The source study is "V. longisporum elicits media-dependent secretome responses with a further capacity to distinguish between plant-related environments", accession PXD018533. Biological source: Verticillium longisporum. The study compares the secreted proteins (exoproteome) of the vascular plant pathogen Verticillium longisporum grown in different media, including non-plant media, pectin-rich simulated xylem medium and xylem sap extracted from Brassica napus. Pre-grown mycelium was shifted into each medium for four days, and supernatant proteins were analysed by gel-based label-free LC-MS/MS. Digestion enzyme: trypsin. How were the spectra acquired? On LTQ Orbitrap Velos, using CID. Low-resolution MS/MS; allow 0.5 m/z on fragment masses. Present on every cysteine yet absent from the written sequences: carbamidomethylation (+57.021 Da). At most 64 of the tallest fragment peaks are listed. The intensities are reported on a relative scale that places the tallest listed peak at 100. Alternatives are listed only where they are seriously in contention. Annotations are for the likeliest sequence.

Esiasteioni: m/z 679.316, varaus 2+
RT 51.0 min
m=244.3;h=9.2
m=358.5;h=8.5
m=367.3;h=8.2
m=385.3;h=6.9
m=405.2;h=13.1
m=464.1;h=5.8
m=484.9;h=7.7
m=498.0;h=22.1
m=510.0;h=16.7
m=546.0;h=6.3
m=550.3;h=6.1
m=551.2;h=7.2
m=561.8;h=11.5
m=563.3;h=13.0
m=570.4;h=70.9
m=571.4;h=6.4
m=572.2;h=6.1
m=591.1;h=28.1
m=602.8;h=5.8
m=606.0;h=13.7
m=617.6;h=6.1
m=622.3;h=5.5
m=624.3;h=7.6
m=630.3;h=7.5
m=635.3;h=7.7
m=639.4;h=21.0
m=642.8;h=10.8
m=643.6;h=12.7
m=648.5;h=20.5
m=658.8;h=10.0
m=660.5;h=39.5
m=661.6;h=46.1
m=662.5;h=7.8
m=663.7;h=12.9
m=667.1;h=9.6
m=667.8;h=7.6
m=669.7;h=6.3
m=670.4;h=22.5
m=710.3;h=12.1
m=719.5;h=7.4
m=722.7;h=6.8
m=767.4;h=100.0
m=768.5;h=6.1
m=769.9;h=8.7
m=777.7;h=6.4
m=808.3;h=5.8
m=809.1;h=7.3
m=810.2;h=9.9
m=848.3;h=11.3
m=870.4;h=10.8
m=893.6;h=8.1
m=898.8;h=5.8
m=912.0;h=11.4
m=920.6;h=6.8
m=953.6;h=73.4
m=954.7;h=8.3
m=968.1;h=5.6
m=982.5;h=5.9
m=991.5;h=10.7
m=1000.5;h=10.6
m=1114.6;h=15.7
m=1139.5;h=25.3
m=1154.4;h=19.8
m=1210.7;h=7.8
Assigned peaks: 367.3 -> y3 +YGK, 510.0 -> y4 +E(+14.02), 639.4 -> y5 +E, 710.3 -> y6 +A, 767.4 -> y7 +G, 953.6 -> y8 +W, 1139.5 -> y9 +W, 570.4 -> y9^2, 1210.7 -> y10 +A, 606.0 -> y10^2, 405.2 -> b3 +FAW, 591.1 -> b4 +W, 648.5 -> b5 +G, 719.5 -> b6 +A, 848.3 -> b7 +E, 991.5 -> b8 +E(+14.02), 1154.4 -> b9 +Y, 622.3 -> y5-NH3, 630.3 -> b5-H2O, 563.3 -> a4, 670.4 -> precursor-H2O^2, 768.5 -> y7+i, 954.7 -> y8+i
Putative IDs:
1. FAWWGAEE(+14.02)YGK, probability 85%
Mods: methylation on E8 | Chemical formula: C67H84N14O17 | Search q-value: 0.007 | Residues the ladder does not order: G10-K11